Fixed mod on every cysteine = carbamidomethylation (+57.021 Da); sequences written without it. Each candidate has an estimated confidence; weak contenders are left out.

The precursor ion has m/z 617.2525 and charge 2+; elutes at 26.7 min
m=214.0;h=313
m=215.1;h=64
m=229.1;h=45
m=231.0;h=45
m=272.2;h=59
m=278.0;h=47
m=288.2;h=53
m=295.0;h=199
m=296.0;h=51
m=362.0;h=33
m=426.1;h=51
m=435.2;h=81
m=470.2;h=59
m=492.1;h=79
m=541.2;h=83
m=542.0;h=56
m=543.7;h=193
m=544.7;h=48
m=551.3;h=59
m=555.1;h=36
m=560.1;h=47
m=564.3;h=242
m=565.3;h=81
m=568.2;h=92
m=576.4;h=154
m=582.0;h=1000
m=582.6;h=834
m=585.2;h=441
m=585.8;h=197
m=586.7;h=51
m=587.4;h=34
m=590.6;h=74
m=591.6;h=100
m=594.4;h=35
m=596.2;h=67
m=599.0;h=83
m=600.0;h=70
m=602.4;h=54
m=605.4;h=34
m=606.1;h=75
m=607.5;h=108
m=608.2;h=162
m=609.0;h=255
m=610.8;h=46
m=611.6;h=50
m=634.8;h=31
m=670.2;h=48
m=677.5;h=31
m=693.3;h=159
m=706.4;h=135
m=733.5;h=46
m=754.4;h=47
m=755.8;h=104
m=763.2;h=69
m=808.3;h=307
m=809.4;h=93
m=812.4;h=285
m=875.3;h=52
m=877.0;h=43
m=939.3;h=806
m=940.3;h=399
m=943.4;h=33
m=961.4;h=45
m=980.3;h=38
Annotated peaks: y2 = 288.2, b2 = 295.0, b3 = 426.1, y3 = 435.2, y7 2+ = 470.2, b4 = 541.2, y8 2+ = 543.7, y4 = 564.3, y4 M+1 = 565.3, p-H2O 2+ = 608.2, b5 = 670.2, y5 = 693.3, y6 = 808.3, y6 M+1 = 809.4, y7 = 939.3, y7 M+1 = 940.3
Peptide: FM[Oxidation]MDEEM[Oxidation]LR
Conf.: secure
Lower-ranked matches: none close
Modified residues: oxidation on M2 and oxidation on M7; Chemical formula: C50H80N12O18S3; Intensity explained: 34%; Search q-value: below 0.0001; Order not shown by the fragments: L8-R9

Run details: The material is from Eubacterium limosum. Sample details: strain: ATCC 8486; genome: CP019962.1; material: cells; treatment: gamma-butyrobetaine as growth substrate; dose: 50 mM; medium: defined anaerobic low salt medium. Peptides were produced with trypsin as the protease. MS instrument: Orbitrap Fusion. The fragment scans are low resolution (about ±0.5 m/z).